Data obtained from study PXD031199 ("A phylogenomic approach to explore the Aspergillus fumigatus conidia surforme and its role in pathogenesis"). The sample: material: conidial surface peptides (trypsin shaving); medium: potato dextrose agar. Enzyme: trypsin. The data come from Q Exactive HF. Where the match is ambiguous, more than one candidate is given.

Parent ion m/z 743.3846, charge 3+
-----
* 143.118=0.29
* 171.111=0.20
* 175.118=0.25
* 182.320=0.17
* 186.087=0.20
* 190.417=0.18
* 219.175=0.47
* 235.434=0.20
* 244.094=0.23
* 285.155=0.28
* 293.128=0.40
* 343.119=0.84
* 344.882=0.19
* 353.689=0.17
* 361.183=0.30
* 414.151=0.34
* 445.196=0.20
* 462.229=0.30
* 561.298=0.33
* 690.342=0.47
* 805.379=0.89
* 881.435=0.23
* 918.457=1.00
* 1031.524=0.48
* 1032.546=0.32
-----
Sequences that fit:
1. AVNEVEASVANLLLDEVTGER: 0.99
Modifications: none | Error: -0.6 ppm | Bond coverage: 10 of 20 | Measured neutral mass: 2227.132 Da | Residues the ladder does not order: A1-V2, E4-L12, G19-E20
What each peak is:
-----
* 143.118=0.29 [a2]
* 171.111=0.20 [b2]
* 175.118=0.25 [y1]
* 182.320=0.17 [?]
* 186.087=0.20 [internal-AN]
* 190.417=0.18 [?]
* 219.175=0.47 [?]
* 235.434=0.20 [?]
* 244.094=0.23 [internal-NE]
* 285.155=0.28 [b3]
* 293.128=0.40 [?]
* 343.119=0.84 [?]
* 344.882=0.19 [?]
* 353.689=0.17 [?]
* 361.183=0.30 [y3]
* 414.151=0.34 [?]
* 445.196=0.20 [y4-NH3]
* 462.229=0.30 [y4]
* 561.298=0.33 [y5]
* 690.342=0.47 [y6]
* 805.379=0.89 [y7]
* 881.435=0.23 [b9-H2O]
* 918.457=1.00 [y8]
* 1031.524=0.48 [y9]
* 1032.546=0.32 [?]
-----